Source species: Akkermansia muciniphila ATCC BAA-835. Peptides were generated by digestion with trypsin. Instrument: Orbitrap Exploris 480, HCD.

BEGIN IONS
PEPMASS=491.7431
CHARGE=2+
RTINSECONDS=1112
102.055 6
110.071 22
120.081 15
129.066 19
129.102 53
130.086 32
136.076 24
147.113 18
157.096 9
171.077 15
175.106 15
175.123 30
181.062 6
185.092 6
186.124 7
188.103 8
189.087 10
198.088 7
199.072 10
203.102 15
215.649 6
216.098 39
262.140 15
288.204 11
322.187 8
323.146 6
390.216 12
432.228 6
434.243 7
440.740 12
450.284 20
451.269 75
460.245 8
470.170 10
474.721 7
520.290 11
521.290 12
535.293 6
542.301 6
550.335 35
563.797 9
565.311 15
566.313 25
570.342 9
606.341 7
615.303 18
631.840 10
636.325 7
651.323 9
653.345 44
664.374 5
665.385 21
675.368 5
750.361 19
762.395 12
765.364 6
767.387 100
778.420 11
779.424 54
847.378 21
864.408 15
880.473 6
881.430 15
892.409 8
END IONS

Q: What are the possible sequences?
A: {"TNNCVYLR": "near certain"}

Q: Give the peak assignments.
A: 136.076 immonium Y, 188.103 a2, 198.088 b2-H2O, 199.072 b2-NH3, 216.098 b2, 288.204 y2, 434.243 y3-NH3, 451.269 y3, 550.335 y4, 653.345 y5, 750.361 y6-NH3, 767.387 y6, 864.408 y7-NH3, 881.430 y7